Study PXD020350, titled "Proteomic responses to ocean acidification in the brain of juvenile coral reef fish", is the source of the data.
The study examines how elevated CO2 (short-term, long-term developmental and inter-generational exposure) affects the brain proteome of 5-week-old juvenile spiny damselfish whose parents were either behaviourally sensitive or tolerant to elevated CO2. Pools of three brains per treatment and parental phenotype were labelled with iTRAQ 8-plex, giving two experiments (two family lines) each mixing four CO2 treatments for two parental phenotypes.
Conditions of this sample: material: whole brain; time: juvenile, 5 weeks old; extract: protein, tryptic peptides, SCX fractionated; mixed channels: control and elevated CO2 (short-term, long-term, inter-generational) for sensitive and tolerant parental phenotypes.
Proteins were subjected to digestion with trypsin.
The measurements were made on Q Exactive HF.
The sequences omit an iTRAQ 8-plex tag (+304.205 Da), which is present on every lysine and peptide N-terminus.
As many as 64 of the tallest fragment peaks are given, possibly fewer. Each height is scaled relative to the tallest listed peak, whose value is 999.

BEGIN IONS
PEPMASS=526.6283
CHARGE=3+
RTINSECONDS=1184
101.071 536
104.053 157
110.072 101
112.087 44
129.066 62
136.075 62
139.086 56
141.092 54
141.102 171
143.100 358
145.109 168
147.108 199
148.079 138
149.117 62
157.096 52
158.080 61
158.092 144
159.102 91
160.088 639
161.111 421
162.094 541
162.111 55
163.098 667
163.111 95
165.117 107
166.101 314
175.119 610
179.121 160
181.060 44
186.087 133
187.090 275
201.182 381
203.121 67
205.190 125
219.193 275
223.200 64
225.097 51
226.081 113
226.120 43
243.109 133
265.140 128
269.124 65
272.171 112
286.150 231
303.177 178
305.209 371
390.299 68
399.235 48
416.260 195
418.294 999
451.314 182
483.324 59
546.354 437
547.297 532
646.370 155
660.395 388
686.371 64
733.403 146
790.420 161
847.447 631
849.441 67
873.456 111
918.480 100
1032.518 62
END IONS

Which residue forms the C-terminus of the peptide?
Residue: arginine (R).

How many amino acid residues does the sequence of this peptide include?
The peptide has 12 residues.

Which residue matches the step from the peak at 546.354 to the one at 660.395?
Gap: 114.041 | Match: asparagine (N) | Residue mass: 114.043

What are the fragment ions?
* 101.07 = immonium Q
* 104.05 = immonium M
* 112.09 = immonium R-NH3
* 158.09 = y1-NH3
* 175.12 = y1
* 186.09 = int. AGG
* 243.11 = int. NAG
* 286.15 = y2-NH3
* 303.18 = y2
* 305.21 = whole tag
* 390.30 = a1
* 399.24 = y3-NH3
* 416.26 = y3
* 418.29 = b1
* 546.35 = b2
* 547.30 = y4
* 646.37 = y5
* 660.40 = b3
* 733.40 = y6
* 790.42 = y7
* 847.45 = y8
* 918.48 = y9
* 1032.52 = y10

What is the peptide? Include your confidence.
* IQNAGGSVMIQR	very strong, 99%